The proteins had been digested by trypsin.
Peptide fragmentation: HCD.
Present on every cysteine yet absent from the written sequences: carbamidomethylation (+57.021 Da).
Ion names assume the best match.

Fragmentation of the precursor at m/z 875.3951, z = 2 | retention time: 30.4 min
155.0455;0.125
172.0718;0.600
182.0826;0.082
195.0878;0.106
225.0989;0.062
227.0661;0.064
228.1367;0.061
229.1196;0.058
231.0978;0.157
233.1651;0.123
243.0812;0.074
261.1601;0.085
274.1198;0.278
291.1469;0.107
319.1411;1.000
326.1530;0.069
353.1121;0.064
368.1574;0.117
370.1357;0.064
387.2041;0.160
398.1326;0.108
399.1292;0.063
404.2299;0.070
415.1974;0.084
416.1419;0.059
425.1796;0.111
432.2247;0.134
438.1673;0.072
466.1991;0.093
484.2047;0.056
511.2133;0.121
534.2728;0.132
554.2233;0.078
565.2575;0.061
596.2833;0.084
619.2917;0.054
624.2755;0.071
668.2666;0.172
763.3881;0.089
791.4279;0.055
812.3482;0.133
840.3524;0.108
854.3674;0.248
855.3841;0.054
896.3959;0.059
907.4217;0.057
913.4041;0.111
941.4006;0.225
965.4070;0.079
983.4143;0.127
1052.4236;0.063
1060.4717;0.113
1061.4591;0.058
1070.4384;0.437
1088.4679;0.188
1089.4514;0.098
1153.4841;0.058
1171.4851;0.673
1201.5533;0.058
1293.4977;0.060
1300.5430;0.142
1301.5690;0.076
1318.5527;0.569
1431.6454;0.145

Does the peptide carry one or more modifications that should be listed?
No modification to report.

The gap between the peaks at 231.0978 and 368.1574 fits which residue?
The residue mass of histidine (H) is 137.0589, which matches the gap of 137.0596.

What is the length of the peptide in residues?
It has 16 residues.

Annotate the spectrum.
231.0978 [y2]; 368.1574 [y3]; 425.1796 [y4]; 554.2233 [y5]; 668.2666 [y6]; 854.3674 [y8]; 983.4143 [y9]; 1070.4384 [y10]; 1171.4851 [y11]; 1318.5527 [y12]; 1431.6454 [y13]; 172.0718 [b2]; 319.1411 [b3]; 432.2247 [b4]; 965.4070 [y9-H2O]; 1052.4236 [y10-H2O]; 1153.4841 [y11-H2O]; 1300.5430 [y12-H2O]; 155.0455 [b2-NH3]; 415.1974 [b4-NH3]; 291.1469 [a3]; 404.2299 [a4]; 195.0878 [int(GH)]; 233.1651 [int(FL-CO)]; 261.1601 [int(FL)]

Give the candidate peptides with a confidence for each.
GNFLFTSESVNEGHPD
Reliability: very strong, 99%

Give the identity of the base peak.
The m/z 319.1411 peak is b3, meaning the first 3 residues (GNF), charge 1+.

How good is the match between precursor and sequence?
Theory gives m/z 875.3894; the error is then +6.5 ppm.